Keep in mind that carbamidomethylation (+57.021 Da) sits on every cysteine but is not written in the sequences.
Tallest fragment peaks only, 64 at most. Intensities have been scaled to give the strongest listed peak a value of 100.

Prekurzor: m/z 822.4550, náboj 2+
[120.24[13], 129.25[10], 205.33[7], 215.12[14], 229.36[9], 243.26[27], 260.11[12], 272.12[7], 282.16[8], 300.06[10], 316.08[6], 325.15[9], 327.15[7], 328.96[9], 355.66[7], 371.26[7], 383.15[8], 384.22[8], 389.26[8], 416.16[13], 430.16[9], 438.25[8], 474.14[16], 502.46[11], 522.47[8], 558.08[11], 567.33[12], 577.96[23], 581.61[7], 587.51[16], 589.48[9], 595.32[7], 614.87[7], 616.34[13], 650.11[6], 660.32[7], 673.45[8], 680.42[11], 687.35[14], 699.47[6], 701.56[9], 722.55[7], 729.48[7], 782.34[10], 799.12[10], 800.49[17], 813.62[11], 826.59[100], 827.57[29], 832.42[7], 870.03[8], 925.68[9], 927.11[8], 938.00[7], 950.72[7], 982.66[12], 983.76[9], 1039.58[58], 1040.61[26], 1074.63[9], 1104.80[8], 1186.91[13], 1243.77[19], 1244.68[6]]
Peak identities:
y2 +LK: 260.11
y3 +E: 389.26
y4 +I: 502.46
y5 +N: 616.34
y6 +L: 729.48
y7 +P: 826.59
y8 +V: 925.68
y9 +G: 982.66
y10 +G: 1039.58
y11 +F: 1186.91
y12 +G: 1243.77
b2 +LE: 243.26
b3 +G: 300.06
y1-H2O: 129.25
y3-H2O: 371.26
b3-H2O: 282.16
b4-H2O: 383.15
b6-H2O: 587.51
b9-H2O: 800.49
a2: 215.12
a3: 272.12
a5: 430.16
y14++ or b8-H2O: 701.56
parent-H2O++: 813.62
imm. F: 120.24
y7 M+1: 827.57
y9 M+1: 983.76
y10 M+1: 1040.61
y12 M+1: 1244.68
Top hit: LEGTGFGGVPLNIELK [99%]
Molecular formula: C75H122N18O23 | Precursor mass error: +1.5 ppm | Explained intensity: 61% | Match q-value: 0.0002 | Source protein: Inositol-3-phosphate synthase (ino, A0A2N9AH46) | Residues: 280-295 | Taxon: Methylorubrum extorquens | Order not shown by the fragments: L1-E2, L15-K16

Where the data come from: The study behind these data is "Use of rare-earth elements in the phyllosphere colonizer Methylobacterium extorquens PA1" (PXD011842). This one is from Methylorubrum extorquens PA1. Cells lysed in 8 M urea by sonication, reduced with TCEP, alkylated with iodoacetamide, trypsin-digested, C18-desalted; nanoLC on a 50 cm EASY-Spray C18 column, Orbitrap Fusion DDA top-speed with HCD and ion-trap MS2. Sample conditions: strain: PA1; material: bacterial cells. Enzyme: trypsin. Mass spectrometer: Orbitrap Fusion. Fragmentation method: HCD. Fragments were measured at unit resolution, so match them within 0.5 m/z.